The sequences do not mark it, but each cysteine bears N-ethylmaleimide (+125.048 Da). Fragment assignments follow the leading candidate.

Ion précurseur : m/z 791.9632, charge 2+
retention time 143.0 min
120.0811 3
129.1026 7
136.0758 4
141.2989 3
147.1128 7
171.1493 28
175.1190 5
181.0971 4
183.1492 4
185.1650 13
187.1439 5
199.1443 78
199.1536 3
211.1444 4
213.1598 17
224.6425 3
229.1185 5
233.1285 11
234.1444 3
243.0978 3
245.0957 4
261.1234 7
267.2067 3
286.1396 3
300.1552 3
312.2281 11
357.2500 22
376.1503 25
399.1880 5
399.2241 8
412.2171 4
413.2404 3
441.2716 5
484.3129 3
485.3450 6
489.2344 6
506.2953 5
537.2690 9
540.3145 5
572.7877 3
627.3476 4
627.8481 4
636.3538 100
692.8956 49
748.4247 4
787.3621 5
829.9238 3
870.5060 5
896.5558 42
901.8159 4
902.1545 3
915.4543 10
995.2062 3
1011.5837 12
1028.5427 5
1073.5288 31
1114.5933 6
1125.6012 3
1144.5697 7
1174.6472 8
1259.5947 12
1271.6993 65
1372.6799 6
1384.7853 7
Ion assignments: 147.1128 y1 +K; 357.2500 y3 +PL; 485.3450 y4 +K; 896.5558 y8; 1011.5837 y9 +D; 506.2953 y9^2+; 1174.6472 y10 +Y; 1271.6993 y11 +P; 636.3538 y11^2+; 1384.7853 y12 +L; 692.8956 y12^2+; 199.1443 b2 +VV; 312.2281 b3 +L; 129.1026 y1-18; 627.3476 y11-18^2+; 171.1493 a2; 183.1492 int. LP-28; 185.1650 int. VL-28; 211.1444 int. LP; 213.1598 int. VL; 233.1285 int. PY-28; 261.1234 int. PY; 376.1503 int. PYD; 412.2171 int. PNSL; 489.2344 int. LPYD; 540.3145 int. PNSLK; 136.0758 immonium Y; 627.8481 y11-18^2+ isotope
Leading candidate: VVLPYDPNSLKPLK
Conf.: 0.99
Mods: none; Molecular formula: C75H123N17O20; Calculated monoisotopic mass: 1581.9130 Da; Mass error: -0.7 ppm; Explained intensity: 74%; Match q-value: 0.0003; Source protein: Nuclear pore membrane glycoprotein 210 (Gp210, A1Z6H7); Protein positions: 425-438; Order not fixed by the main ion series: P7-L10, P12-L13

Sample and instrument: Taxon: Drosophila melanogaster. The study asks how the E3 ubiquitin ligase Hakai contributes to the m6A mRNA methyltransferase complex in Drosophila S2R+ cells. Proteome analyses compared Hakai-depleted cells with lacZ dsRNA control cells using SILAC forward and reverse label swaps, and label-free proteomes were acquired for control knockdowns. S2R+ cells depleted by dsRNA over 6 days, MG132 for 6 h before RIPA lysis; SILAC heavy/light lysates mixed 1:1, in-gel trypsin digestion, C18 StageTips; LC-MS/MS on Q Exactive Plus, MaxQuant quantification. The sample: strain: S2R+; material: cells; genotype: control knockdown (lacZ dsRNA). Enzyme: trypsin. Fragment spectra were generated by HCD and measured on Q Exactive Plus.